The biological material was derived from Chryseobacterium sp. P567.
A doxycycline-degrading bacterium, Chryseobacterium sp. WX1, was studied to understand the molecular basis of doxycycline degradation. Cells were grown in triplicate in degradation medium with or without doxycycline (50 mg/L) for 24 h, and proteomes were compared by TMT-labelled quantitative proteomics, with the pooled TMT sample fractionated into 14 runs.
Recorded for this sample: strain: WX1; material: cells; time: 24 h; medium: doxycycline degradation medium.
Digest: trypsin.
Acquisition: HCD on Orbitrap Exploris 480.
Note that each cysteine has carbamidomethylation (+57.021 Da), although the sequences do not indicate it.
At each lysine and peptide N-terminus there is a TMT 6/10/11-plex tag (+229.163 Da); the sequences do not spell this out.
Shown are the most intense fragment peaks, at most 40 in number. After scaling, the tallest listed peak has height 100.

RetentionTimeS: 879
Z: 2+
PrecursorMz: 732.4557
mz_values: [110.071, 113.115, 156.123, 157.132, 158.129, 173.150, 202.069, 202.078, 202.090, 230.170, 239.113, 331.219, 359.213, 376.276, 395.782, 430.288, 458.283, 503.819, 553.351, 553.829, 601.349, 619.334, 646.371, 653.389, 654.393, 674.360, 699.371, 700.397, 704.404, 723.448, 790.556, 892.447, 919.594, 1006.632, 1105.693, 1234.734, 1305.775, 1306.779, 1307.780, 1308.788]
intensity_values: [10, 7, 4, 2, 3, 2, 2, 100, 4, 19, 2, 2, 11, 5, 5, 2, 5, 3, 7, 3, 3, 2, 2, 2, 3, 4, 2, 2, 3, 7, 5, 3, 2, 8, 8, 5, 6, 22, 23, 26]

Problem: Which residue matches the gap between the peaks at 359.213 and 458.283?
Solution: Measured gap 99.070 versus residue mass 99.068: a match to valine (V).

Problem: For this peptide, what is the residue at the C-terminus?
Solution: K = lysine.

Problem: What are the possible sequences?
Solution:
1) EVSEGKK: 99%

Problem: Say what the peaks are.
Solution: 230.170: intact tag; 359.213: b1; 1006.632: y5; 1105.693: y6; 723.448: parent-H2O++; 553.351: y6++; 790.556: y3; 458.283: b2; 376.276: y1; 674.360: b4; 503.819: y5++; 919.594: y4; 430.288: a2; 331.219: a1

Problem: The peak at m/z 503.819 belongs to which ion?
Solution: Ion: y5++. m/z: 503.819. Corresponds to the last 5 residues (SEGKK), charge 2+.

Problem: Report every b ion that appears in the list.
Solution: b1, b2 and b4.

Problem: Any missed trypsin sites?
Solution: Missed after K6; count 1.

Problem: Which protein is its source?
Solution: HD domain-containing protein (EU348_14130, A0A411DPH6, Chryseobacterium indologenes), residues 206 to 212.